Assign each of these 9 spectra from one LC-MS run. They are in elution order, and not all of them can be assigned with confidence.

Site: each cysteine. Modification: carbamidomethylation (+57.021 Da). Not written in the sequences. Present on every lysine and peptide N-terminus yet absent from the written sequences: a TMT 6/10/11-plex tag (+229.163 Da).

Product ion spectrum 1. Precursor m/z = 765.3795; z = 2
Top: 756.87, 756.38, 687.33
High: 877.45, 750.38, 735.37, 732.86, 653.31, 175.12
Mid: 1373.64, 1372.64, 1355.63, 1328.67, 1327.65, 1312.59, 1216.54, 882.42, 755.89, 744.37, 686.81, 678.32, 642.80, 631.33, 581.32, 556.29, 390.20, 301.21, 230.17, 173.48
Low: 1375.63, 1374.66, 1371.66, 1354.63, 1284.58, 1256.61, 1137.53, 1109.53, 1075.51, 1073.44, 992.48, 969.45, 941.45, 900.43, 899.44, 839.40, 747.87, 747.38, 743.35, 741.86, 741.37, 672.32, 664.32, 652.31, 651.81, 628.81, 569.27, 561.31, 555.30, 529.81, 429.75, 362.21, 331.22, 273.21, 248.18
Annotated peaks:
175.12  y1+ +R
561.31  y5+
735.37  y7+ +SS
877.45  y9+ +AA
301.21  b1+ +A
653.31  b5+
882.42  b8+ +AAS
969.45  b9+ +S
1137.53  b11+ +PA
1284.58  b12+ +F
1355.63  b13+ +A
631.33  y6-NH3+
273.21  a1+
941.45  a9+
1256.61  a12+
1327.65  a13+
756.38  p-H2O++
756.87  p-NH3++
230.17  whole tag
ID: AAGSDAASSPAFAR with a sodium ion in place of a proton (+21.982 Da); the site is not settled [high, 90%]

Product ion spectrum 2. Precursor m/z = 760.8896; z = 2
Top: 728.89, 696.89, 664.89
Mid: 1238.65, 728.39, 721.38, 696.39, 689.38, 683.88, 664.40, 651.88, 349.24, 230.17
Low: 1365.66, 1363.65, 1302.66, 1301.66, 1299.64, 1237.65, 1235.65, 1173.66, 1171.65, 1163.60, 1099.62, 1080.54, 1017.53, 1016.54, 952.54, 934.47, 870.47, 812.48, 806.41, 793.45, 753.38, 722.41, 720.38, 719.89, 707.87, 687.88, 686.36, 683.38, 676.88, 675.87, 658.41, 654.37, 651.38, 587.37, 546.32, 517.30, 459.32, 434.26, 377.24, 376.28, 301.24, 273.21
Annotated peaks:
376.28  y1+ +K
651.38  y3+ +QM(+15.99)
722.41  y4+ +A
793.45  y5+ +A
377.24  b1+ +F
434.26  b2+ +G
459.32  y2-CH4SO+
587.37  y3-CH4SO+
658.41  y4-CH4SO+
1080.54  y8-CH4SO+
349.24  a1+
728.89  p-CH4SO++
230.17  whole tag
ID: FGMM(+31.99)AAQM(+15.99)K [very low, 20%] / FGM(+31.99)MAAQM(+15.99)K [very low, 20%] / none of these [low, 60%]
Same sequence; the site is what is uncertain.

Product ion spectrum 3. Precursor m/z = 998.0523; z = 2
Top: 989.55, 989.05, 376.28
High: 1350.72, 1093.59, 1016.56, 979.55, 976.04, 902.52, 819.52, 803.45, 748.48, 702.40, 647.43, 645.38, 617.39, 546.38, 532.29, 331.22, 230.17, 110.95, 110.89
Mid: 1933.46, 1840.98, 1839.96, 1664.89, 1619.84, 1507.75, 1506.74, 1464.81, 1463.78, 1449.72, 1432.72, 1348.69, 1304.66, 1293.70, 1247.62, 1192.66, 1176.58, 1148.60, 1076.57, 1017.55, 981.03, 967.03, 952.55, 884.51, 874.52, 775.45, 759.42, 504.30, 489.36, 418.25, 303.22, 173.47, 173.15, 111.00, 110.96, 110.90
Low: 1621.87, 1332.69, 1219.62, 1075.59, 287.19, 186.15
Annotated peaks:
376.28  y1+ +K
489.36  y2+ +I
546.38  y3+ +G
647.43  y4+ +T
748.48  y5+ +T
819.52  y6+ +A
979.55  y7+ +C
1093.59  y8+ +N
1192.66  y9+ +V
1293.70  y10+ +T
1350.72  y11+ +G
1664.89  y14+ +SNL
331.22  b1+ +T
418.25  b2+ +S
532.29  b3+ +N
645.38  b4+ +L
702.40  b5+ +G
803.45  b6+ +T
902.52  b7+ +V
1016.56  b8+ +N
1176.58  b9+ +C
1247.62  b10+ +A
1348.69  b11+ +T
1449.72  b12+ +T
1506.74  b13+ +G
1619.84  b14+ +I
1075.59  y8-H2O+
1076.57  y8-NH3+
884.51  b7-H2O+
303.22  a1+
504.30  a3+
617.39  a4+
775.45  a6+
874.52  a7+
989.05  p-H2O++
989.55  p-NH3++
230.17  whole tag
1507.75  b13+ isotope
ID: TSNLGTVNCATTGIK [very high, 99%]
Residues the ladder does not order: none

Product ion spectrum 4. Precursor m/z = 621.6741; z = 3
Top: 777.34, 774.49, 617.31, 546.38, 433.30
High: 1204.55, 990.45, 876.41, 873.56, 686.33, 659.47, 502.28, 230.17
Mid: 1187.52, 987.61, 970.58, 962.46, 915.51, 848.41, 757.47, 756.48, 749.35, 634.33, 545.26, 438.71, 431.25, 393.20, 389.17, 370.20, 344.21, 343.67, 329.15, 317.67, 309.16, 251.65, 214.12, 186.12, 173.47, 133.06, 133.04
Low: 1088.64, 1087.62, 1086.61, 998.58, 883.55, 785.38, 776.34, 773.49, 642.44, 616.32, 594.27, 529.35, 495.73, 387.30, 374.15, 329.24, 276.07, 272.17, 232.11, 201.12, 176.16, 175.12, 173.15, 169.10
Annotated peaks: none
ID: no confident match

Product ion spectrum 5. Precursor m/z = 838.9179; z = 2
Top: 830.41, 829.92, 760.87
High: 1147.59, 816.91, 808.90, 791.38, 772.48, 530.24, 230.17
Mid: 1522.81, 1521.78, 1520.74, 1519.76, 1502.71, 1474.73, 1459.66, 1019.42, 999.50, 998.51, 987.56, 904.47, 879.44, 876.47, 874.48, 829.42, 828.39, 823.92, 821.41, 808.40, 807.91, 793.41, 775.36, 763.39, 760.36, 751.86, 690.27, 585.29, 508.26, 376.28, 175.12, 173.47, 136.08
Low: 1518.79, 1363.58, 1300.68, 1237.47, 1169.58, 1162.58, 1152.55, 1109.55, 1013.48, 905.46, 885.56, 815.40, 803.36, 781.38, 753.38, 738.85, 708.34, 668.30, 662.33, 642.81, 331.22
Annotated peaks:
175.12  y1+ +R
874.48  y8+
987.56  y9+ +L
1147.59  y10+ +C
642.81  y11++ +D(+21.98)
530.24  b2+ +YD(+21.98)
690.27  b3+ +C
803.36  b4+ +L
1502.71  b11+
775.36  a4+
1474.73  a11+
829.92  p-H2O++
830.41  p-NH3++
136.08  Imm-Y
230.17  whole tag
ID: YDCLPPVFATSR, carrying a sodium ion in place of a proton (+21.982 Da) at an undetermined site [low, 40%] / none of these [low, 60%]

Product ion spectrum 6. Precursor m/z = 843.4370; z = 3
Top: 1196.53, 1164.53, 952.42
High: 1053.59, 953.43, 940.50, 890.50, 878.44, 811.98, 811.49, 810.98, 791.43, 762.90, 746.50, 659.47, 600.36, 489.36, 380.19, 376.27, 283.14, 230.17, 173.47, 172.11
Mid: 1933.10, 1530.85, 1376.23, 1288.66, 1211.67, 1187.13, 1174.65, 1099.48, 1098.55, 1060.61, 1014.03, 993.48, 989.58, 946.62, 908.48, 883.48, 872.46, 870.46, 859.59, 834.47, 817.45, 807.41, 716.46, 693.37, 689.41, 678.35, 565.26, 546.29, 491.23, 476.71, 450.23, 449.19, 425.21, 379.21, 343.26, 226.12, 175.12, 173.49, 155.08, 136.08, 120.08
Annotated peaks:
376.27  y1+ +K
489.36  y2+ +I
659.47  y4+ +GL
746.50  y5+ +S
859.59  y6+ +I
946.62  y7+ +S
546.29  b3+ +GCV
807.41  b5+ +FN
878.44  b6+ +A
993.48  b7+ +N(+0.98)
1164.53  b9+ +GN
120.08  Imm-F
230.17  whole tag
ID: GCVFNAN(+0.98)GNPSM(+15.99)SSISGLIK [high, 90%]
Residues the ladder does not order: G1-V3, F4-N5, G8-N9, P10-S13, G17-L18

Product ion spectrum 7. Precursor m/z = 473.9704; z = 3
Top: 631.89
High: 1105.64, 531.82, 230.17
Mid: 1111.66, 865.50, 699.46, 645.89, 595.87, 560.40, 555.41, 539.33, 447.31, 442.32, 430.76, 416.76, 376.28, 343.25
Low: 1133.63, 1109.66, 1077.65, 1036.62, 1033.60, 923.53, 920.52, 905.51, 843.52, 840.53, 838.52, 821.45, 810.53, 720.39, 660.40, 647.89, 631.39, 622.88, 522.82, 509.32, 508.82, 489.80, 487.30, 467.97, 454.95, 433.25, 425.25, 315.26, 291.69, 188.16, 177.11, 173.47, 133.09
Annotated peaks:
376.28  y1+ +K
447.31  y2+ +A
560.40  y3+ +L
865.50  y6+ +PGE(+21.98)
433.25  y6++
489.80  y7++ +L
1077.65  y8+ +V
539.33  y8++
343.25  b1+ +L
442.32  b2+ +V
555.41  b3+ +L
315.26  a1+
467.97  p-H2O+++
230.17  whole tag
ID: LVLPGELAK, carrying a sodium ion in place of a proton (+21.982 Da) at an undetermined site [high, 90%]

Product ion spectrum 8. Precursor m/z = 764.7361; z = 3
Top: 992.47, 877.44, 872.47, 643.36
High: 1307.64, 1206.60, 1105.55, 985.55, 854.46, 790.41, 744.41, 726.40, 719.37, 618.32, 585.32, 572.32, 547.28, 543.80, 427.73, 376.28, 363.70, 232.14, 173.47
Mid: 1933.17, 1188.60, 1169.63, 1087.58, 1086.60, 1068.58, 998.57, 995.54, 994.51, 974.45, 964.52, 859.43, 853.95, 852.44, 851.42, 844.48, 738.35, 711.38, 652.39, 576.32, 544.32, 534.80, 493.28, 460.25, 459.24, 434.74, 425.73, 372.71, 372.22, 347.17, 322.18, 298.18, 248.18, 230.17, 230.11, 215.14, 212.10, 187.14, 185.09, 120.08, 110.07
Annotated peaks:
232.14  y2+ +GR
347.17  y3+ +D
460.25  y4+ +L
547.28  y5+ +S
618.32  y6+ +A
719.37  y7+ +T
790.41  y8+ +A
877.44  y9+ +S
992.47  y10+ +D
1105.55  y11+ +L
1206.60  y12+ +T
1307.64  y13+ +T
459.24  b2+ +N(+0.98)N
572.32  b3+ +L
643.36  b4+ +A
744.41  b5+ +T
872.47  b6+ +Q
985.55  b7+ +L
1086.60  b8+ +T
859.43  y9-H2O+
974.45  y10-H2O+
726.40  b5-H2O+
854.46  b6-H2O+
1169.63  b9-H2O+
544.32  a3+
844.48  a6+
187.14  internal LT-CO
212.10  internal TQ-H2O
215.14  internal LT
230.11  internal TQ
230.17  whole tag
ID: N(+0.98)NLATQLTTLDSATASLDGR [low, 50%] / NN(+0.98)LATQLTTLDSATASLDGR [low, 50%]
Same sequence; the site is what is uncertain.

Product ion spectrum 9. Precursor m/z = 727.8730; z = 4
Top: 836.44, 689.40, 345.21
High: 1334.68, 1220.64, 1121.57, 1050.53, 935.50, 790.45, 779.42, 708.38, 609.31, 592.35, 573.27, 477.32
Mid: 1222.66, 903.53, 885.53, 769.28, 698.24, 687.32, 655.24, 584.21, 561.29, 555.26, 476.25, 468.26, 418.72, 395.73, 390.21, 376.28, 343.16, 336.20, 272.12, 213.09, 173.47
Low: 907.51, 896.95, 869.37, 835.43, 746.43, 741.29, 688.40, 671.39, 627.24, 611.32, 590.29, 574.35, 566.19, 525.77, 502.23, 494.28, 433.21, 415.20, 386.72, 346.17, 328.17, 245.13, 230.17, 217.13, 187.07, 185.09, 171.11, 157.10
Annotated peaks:
609.31  y5+
708.38  y6+ +V
935.50  y9+ +GAV
468.26  y9++
1121.57  y10+ +W
561.29  y10++
1050.53  b22++
346.17  y6-NH3++
ID: ASRQASGGAGGAAAPTASSWGAVVVSTM(+15.99)R picked at isotope +2 [very low, 25%] / none of these [moderate, 75%]

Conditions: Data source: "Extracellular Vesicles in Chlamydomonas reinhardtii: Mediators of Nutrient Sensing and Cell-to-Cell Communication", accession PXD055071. The sample analysed here came from Chlamydomonas reinhardtii. Experimental condition: material: extracellular vesicles from culture medium. The proteins underwent trypsin digestion. Setup: Orbitrap Fusion, HCD.